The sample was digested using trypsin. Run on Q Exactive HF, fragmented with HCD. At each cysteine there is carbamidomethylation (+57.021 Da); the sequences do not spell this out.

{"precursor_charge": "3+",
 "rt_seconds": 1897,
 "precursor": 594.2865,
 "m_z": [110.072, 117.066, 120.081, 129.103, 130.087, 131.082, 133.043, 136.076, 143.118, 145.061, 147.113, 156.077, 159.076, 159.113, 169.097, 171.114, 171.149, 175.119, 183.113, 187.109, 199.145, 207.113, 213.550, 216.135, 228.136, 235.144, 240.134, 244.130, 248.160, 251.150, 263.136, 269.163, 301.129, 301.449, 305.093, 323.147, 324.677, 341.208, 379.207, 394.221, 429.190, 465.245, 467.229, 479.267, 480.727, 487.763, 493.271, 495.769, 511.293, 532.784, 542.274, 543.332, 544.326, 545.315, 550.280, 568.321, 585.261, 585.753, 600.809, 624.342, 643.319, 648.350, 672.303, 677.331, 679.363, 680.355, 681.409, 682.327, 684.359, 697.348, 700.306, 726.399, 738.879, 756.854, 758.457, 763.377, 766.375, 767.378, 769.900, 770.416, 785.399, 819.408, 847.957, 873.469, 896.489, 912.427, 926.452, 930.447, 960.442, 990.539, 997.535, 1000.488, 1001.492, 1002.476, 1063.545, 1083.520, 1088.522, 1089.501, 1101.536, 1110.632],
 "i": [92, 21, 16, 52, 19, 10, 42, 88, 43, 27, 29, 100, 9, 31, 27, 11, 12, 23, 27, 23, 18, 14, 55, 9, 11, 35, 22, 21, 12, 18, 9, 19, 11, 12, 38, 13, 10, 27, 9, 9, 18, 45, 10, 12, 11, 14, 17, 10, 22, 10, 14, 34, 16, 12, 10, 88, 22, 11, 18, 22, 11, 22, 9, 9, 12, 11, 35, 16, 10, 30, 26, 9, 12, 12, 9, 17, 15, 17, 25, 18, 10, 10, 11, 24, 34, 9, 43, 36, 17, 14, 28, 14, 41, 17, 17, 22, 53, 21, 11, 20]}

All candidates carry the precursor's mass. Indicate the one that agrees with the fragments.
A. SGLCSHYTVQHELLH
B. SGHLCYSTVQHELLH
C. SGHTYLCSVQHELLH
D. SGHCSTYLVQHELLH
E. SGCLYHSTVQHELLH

E, that is, SGCLYHSTVQHELLH. Count of matched b and y ions: 8 for A, 9 for B, 8 for C, 8 for D and 12 for E.

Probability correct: 99%
Peaks accounted for: 110.072 is immonium H | 117.066 is a2 | 133.043 is immonium C(cam) | 136.076 is immonium Y | 145.061 is b2 | 156.077 is y1 | 251.150 is y2-H2O | 269.163 is y2 | 305.093 is b3 | 324.677 is y5++ | 493.271 is y4-H2O | 511.293 is y4 | 600.809 is y10++ | 648.350 is y5 | 700.306 is b12++ | 738.879 is y12++ | 756.854 is b13++ | 1063.545 is y9